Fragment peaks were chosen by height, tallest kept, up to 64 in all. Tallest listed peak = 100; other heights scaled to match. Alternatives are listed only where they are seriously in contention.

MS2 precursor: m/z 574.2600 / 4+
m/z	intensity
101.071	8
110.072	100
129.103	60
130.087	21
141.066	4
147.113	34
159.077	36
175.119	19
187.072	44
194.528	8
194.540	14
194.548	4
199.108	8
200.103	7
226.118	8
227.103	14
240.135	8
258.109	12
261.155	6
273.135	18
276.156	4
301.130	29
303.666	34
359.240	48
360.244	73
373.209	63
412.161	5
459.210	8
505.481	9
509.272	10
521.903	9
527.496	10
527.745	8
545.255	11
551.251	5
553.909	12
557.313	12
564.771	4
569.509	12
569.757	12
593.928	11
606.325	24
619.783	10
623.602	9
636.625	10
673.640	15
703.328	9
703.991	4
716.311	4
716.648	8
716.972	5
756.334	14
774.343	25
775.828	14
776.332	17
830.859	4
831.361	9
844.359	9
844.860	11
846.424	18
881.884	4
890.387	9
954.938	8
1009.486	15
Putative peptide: DAAQKTDTSHHDQDHPTFNK picked at isotope +1
Reliability: fairly confident, 85%
Alternative assignments: DAAQ[Deamidated]KTDTSHHDQDHPTFNK (doubtful, 5%)
Either deamidation, or the instrument picked a heavier isotope.
Modified residues: none
Bonds covered: 14 of 19
From protein: Alpha-1-antitrypsin (SERPINA1, P01009)
Position in protein: 30-49
Taxon: Homo sapiens
Measured neutral mass: 2293.011 Da (M+1 peak)
Matched peaks (first sequence):
Q immonium 101.071
H immonium 110.072
y1-H2O 129.103
y1-NH3 130.087
y1 147.113
a2 159.077
b2 187.072
int(PT) 199.108
int(AQ) 200.103
b3 258.109
y2 261.155
y5++ 303.666
y11+++ 459.210
y4 509.272
y13+++ 521.903
y18++++ 527.496
y18++++ 13C 527.745
y19++++ 545.255
y9++ 551.251
precursor-H2O++++ 569.509
precursor-NH3++++ 569.757
y15+++ 593.928
y5 606.325
y10++ 619.783
y16+++ 636.625
b19+++ 716.311
b19+++ 13C 716.648
b14++ 775.828
b14++ 13C 776.332
y14-H2O++ 830.859
y14-H2O++ 13C 831.361
b15++ 844.359
b15++ 13C 844.860
y15++ 890.387

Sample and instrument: The origin of the sample is Homo sapiens. Conditions of this sample: material: blood plasma; clinical group: obesity; extract: undepleted plasma digest. The experiment used HCD for fragmentation.